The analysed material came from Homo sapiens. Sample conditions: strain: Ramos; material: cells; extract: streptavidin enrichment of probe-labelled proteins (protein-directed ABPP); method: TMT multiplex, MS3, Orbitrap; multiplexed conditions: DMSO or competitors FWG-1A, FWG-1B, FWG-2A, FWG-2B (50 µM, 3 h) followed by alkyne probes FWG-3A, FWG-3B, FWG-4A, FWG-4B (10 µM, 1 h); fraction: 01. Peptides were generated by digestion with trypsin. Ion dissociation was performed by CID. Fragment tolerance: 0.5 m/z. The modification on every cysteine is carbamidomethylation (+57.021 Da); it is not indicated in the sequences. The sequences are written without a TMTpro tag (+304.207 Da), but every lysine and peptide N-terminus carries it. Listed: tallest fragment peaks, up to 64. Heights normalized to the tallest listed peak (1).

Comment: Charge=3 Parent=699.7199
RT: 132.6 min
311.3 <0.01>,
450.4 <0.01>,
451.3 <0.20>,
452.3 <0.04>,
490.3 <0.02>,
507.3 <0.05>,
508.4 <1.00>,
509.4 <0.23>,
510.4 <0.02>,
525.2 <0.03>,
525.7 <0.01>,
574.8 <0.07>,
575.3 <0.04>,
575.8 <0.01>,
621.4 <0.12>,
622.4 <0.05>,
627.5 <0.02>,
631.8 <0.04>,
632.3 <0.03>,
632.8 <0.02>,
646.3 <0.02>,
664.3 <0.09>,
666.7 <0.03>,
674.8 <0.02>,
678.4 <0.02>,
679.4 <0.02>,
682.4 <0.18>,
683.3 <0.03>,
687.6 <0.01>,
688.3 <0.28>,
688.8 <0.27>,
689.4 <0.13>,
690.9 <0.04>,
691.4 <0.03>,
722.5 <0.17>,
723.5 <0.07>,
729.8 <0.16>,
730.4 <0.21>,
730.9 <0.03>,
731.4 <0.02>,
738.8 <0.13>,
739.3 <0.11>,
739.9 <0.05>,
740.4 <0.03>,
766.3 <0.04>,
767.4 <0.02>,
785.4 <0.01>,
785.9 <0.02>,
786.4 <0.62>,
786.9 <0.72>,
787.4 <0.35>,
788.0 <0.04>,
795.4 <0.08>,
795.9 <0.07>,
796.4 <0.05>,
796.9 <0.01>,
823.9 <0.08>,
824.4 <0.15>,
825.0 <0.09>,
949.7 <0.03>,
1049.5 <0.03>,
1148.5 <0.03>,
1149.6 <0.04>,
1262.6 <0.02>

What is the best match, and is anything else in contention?
DWCPWVNITLGK
Estimated confidence: almost certain, 99%

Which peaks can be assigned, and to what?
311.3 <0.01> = n/a,
450.4 <0.01> = n/a,
451.3 <0.20> = y1,
452.3 <0.04> = y1 M+1,
490.3 <0.02> = n/a,
507.3 <0.05> = n/a,
508.4 <1.00> = y2,
509.4 <0.23> = y2 M+1,
510.4 <0.02> = n/a,
525.2 <0.03> = n/a,
525.7 <0.01> = n/a,
574.8 <0.07> = b6^2,
575.3 <0.04> = n/a,
575.8 <0.01> = n/a,
621.4 <0.12> = y3,
622.4 <0.05> = y3 M+1,
627.5 <0.02> = n/a,
631.8 <0.04> = b7^2,
632.3 <0.03> = n/a,
632.8 <0.02> = n/a,
646.3 <0.02> = n/a,
664.3 <0.09> = n/a,
666.7 <0.03> = y9^2,
674.8 <0.02> = n/a,
678.4 <0.02> = n/a,
679.4 <0.02> = n/a,
682.4 <0.18> = n/a,
683.3 <0.03> = n/a,
687.6 <0.01> = n/a,
688.3 <0.28> = b8^2,
688.8 <0.27> = n/a,
689.4 <0.13> = n/a,
690.9 <0.04> = n/a,
691.4 <0.03> = n/a,
722.5 <0.17> = y4,
723.5 <0.07> = y4 M+1,
729.8 <0.16> = b9-18^2,
730.4 <0.21> = n/a,
730.9 <0.03> = n/a,
731.4 <0.02> = n/a,
738.8 <0.13> = b9^2,
739.3 <0.11> = n/a,
739.9 <0.05> = n/a,
740.4 <0.03> = n/a,
766.3 <0.04> = b3,
767.4 <0.02> = b3 M+1,
785.4 <0.01> = n/a,
785.9 <0.02> = n/a,
786.4 <0.62> = n/a,
786.9 <0.72> = b10-18^2,
787.4 <0.35> = n/a,
788.0 <0.04> = n/a,
795.4 <0.08> = b10^2,
795.9 <0.07> = n/a,
796.4 <0.05> = n/a,
796.9 <0.01> = n/a,
823.9 <0.08> = n/a,
824.4 <0.15> = b11^2,
825.0 <0.09> = n/a,
949.7 <0.03> = y6,
1049.5 <0.03> = b5,
1148.5 <0.03> = b6,
1149.6 <0.04> = n/a,
1262.6 <0.02> = b7

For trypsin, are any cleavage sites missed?
The peptide contains none.

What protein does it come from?
Zinc finger C3HC-type protein 1 (ZC3HC1, Q86WB0), residues 427 to 438.